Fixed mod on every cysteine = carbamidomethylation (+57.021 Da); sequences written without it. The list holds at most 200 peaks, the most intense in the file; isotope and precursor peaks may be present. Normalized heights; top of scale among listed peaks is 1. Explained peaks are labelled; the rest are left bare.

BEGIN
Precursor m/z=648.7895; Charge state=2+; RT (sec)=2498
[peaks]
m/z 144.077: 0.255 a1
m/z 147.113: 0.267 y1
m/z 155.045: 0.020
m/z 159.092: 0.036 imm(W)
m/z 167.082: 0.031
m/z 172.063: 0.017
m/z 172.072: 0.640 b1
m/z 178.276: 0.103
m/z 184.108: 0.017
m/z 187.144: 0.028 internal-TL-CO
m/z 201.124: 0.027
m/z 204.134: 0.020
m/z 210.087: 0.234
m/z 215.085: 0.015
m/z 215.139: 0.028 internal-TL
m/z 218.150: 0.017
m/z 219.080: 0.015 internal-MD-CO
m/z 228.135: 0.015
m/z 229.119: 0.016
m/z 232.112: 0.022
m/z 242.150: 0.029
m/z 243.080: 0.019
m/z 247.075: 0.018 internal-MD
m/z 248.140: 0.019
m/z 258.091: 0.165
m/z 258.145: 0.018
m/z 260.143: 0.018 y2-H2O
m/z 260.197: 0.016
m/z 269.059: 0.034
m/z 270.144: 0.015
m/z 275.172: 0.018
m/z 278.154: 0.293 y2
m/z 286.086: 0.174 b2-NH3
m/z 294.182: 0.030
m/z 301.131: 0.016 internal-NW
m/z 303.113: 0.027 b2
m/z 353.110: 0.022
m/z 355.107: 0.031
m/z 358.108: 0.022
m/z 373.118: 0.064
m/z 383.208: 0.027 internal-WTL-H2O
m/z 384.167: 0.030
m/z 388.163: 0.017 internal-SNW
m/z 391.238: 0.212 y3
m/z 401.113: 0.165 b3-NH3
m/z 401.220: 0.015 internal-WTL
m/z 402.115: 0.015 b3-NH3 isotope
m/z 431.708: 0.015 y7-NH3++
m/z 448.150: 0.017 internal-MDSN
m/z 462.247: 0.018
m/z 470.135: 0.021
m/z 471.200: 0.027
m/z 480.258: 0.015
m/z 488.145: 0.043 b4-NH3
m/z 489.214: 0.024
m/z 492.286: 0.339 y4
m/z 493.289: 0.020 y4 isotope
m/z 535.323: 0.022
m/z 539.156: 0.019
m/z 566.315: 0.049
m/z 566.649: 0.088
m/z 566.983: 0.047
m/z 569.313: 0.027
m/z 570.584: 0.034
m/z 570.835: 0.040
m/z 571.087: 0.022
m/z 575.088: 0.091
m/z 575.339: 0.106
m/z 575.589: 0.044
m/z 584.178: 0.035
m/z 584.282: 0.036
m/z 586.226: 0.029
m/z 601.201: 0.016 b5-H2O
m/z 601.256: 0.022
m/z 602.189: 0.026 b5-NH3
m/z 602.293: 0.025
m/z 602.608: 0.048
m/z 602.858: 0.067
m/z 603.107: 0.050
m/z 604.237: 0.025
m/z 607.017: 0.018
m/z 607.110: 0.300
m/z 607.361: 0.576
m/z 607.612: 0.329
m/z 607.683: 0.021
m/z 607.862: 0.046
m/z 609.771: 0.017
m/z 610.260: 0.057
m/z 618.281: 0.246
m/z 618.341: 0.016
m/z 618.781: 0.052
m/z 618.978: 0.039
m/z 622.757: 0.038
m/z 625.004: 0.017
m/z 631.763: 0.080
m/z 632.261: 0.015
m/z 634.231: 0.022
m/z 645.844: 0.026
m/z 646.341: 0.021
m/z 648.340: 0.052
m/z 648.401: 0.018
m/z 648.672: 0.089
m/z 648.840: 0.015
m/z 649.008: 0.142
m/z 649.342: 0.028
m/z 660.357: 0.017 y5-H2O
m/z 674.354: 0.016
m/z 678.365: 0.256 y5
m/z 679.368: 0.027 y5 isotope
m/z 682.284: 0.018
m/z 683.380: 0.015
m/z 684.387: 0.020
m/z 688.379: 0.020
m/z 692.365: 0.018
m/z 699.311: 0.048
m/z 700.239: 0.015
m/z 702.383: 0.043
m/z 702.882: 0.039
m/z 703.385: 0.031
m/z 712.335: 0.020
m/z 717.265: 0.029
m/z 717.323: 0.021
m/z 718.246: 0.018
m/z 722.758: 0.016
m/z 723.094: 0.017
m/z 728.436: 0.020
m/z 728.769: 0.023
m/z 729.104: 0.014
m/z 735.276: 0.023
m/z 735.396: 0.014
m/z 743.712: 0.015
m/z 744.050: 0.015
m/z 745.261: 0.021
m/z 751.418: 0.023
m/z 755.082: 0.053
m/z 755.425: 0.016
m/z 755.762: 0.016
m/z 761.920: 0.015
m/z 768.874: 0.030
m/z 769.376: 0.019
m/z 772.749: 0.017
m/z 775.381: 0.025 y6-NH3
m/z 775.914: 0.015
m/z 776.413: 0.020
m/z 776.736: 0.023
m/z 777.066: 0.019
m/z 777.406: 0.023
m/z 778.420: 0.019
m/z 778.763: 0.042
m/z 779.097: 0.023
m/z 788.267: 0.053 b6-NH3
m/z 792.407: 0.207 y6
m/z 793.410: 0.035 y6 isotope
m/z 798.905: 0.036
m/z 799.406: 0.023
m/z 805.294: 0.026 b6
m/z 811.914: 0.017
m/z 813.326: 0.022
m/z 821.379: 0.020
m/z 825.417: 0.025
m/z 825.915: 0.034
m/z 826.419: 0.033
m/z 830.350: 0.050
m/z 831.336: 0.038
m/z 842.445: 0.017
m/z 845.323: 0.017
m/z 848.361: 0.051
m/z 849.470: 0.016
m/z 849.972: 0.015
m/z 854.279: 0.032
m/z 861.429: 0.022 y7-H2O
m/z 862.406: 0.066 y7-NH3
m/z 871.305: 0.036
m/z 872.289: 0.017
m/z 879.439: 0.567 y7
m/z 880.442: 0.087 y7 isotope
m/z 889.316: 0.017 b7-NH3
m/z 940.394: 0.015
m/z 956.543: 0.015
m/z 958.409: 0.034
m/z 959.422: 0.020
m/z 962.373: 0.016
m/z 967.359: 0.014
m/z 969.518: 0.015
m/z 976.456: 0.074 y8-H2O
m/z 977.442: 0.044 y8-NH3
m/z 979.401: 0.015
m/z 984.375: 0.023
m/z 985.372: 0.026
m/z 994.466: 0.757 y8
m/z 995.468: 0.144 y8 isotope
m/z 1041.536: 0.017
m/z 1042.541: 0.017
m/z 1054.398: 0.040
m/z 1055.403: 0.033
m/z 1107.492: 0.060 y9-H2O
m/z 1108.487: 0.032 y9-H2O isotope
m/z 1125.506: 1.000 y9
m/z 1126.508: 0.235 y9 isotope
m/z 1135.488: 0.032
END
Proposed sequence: [+43.0058]-QMDSNWTLMK (confidence 70%)
Measured neutral mass: 1295.564 Da

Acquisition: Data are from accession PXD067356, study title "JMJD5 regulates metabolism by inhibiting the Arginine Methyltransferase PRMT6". Organisms in this study: Homo sapiens and Mus musculus. The study asks how the dioxygenase JMJD5 acts on its targets and identifies arginine hydroxylation of ISY1, which then inhibits PRMT6. These runs analyse ISY1 in the presence of wild-type or catalytically dead JMJD5, in triplicate, presumably to detect the JMJD5-dependent hydroxylation. Sample conditions: genotype: JMJD5 catalytically dead mutant. The digesting enzyme was trypsin. Setup: Orbitrap Fusion Lumos, HCD.